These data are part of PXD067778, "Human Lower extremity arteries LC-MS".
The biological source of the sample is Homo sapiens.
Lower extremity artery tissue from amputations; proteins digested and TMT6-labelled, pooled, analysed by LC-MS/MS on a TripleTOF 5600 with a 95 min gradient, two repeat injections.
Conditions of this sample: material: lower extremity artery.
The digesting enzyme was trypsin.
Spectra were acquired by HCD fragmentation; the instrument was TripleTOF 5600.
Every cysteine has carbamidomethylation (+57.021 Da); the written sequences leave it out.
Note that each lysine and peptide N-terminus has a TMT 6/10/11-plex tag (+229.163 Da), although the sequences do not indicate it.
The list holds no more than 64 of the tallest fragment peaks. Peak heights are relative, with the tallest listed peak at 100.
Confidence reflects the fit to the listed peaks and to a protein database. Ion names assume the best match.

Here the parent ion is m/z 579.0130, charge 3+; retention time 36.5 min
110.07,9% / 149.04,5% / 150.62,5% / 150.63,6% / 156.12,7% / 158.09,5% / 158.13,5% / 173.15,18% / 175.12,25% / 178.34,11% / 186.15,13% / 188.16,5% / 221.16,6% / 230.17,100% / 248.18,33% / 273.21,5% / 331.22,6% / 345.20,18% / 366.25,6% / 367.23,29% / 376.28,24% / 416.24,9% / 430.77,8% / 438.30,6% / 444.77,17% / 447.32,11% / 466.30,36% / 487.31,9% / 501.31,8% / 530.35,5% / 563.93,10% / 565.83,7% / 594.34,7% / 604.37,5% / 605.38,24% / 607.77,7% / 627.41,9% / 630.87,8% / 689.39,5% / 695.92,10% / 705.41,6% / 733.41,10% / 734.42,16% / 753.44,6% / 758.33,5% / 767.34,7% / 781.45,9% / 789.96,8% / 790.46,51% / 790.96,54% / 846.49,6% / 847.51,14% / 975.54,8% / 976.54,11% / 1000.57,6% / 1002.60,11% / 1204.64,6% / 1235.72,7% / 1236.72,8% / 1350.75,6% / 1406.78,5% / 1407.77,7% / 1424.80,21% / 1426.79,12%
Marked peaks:
ion	m/z
intact tag	230.17
b1	345.20
y1	376.28
b4²⁺	444.77
y2	447.32
b5²⁺	501.31
y3-H2O	530.35
b6²⁺	565.83
b7²⁺	594.34
y4	605.38
y9²⁺	695.92
y5	734.42
y6	847.51
y7	976.54
Hits:
1. DGKELEGTAK (0.99)
Molecular formula: C67[13C]12H134N15[15N]3O24; Calculated mass: 1734.0132 Da; Error: +2.3 ppm; Intensity explained: 32%; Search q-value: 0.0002; Organism: Homo sapiens; Stretches of unproven order: G2-K3